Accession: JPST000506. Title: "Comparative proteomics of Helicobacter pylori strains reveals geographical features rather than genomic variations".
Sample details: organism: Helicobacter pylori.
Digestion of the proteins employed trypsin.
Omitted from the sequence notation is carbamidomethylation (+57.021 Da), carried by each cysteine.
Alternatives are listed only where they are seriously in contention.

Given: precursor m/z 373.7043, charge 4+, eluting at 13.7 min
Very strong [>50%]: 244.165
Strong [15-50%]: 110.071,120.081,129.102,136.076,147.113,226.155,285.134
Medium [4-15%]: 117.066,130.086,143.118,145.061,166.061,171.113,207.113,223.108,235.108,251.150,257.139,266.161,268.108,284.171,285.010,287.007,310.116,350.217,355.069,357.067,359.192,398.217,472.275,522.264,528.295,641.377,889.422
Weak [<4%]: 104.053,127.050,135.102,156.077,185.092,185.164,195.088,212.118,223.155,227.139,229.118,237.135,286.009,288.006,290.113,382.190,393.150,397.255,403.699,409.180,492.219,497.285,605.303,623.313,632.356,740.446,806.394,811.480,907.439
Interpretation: FHIVHGDTLLDPK - 99%
Formula: C69H106N18O19
Neutral mass: 1490.788 Da
Peaks accounted for: 147.113 -> y1 | 244.165 -> y2 | 359.192 -> y3 | 472.275 -> y4 | 285.134 -> b2 | 398.217 -> b3 | 497.285 -> b4 | 212.118 -> b5(3+) | 806.394 -> b7 | 403.699 -> b7(2+) | 907.439 -> b8 | 129.102 -> y1-H2O | 130.086 -> y1-NH3 | 226.155 -> y2-H2O | 227.139 -> y2-NH3 | 889.422 -> b8-H2O | 257.139 -> a2 | 195.088 -> internal HG | 223.155 -> internal HI-CO | 229.118 -> internal LD | 237.135 -> internal VH | 251.150 -> internal HI | 310.116 -> internal HGD | 350.217 -> internal HIV | 409.180 -> internal VHGD | 110.071 -> H immonium | 120.081 -> F immonium